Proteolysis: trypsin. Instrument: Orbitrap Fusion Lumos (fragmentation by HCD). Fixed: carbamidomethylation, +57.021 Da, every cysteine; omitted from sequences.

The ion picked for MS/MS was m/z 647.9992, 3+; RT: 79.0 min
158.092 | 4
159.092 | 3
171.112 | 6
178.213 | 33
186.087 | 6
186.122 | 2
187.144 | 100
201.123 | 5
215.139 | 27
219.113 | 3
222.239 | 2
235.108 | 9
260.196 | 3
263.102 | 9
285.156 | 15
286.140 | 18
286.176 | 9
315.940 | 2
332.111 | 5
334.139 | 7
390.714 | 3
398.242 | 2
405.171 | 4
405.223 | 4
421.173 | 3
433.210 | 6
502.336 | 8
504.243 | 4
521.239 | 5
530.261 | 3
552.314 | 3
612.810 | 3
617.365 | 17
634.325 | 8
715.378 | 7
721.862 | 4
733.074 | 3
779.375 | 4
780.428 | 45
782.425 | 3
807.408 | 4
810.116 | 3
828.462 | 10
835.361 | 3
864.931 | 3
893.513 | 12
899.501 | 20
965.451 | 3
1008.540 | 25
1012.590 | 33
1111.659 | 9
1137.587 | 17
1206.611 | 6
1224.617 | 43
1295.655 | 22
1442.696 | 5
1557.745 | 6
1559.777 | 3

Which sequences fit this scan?
TIAVDFASEDIYDK[GG]IK, almost certain

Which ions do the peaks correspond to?
171.11 = int(AV); 187.14 = a2; 215.14 = b2; 219.11 = int(FA); 235.11 = int(DF-CO); 260.20 = y2; 263.10 = int(DF); 286.14 = int(AVD); 286.18 = b3; 332.11 = int(SED); 334.14 = int(DFA); 390.71 = y5++; 421.17 = int(DFAS); 433.21 = int(AVDF); 502.34 = y3; 521.24 = int(YDK[GG]); 612.81 = y9++; 617.37 = y4; 634.33 = int(IYDK[GG]); 721.86 = y11++; 779.38 = y12++; 780.43 = y5; 893.51 = y6; 1008.54 = y7; 1137.59 = y8; 1206.61 = y9-H2O; 1224.62 = y9; 1295.66 = y10; 1442.70 = y11; 1557.75 = y12
Probable co-eluting peptide: NAVLAIYTIYR (2+), giving 186.09 = b2; 285.16 = b3; 398.24 = b4; 552.31 = y4; 715.38 = y5; 828.46 = y6; 899.50 = y7; 1012.59 = y8; 1111.66 = y9